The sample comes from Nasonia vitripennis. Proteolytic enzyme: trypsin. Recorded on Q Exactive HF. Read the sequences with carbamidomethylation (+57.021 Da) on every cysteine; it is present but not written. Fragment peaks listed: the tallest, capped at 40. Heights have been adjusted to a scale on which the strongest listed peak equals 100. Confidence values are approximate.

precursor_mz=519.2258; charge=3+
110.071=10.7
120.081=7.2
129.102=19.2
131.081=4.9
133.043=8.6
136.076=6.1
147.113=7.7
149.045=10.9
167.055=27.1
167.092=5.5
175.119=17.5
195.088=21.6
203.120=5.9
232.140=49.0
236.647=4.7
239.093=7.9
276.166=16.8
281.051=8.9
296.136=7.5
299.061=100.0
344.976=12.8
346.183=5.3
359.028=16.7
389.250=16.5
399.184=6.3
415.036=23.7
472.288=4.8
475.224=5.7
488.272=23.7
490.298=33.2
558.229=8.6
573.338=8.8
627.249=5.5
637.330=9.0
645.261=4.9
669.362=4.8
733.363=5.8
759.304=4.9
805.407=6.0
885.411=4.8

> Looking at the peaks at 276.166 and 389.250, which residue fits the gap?
gap=113.084; residue=leucine or isoleucine (L/I); residue mass=113.084

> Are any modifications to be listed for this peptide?
Yes, it is modified: oxidation on M9.

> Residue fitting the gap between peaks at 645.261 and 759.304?
That is a gap of 114.043, so it matches asparagine (N) (residue mass 114.043).

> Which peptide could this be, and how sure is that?
* GHTFDSNCM[Oxidation]TLTR: 0.99

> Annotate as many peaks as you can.
immonium H 110.071, immonium F 120.081, immonium C(cam) 133.043, a2 167.092, y1 175.119, b2 195.088, y4-H2O++ 236.647, y2 276.166, b3 296.136, y3 389.250, y6++ 399.184, y4-H2O 472.288, y4 490.298, b5 558.229, y5-CH4SO 573.338, b6-H2O 627.249, y5 637.330, b6 645.261, y6-CH4SO 733.363, b7 759.304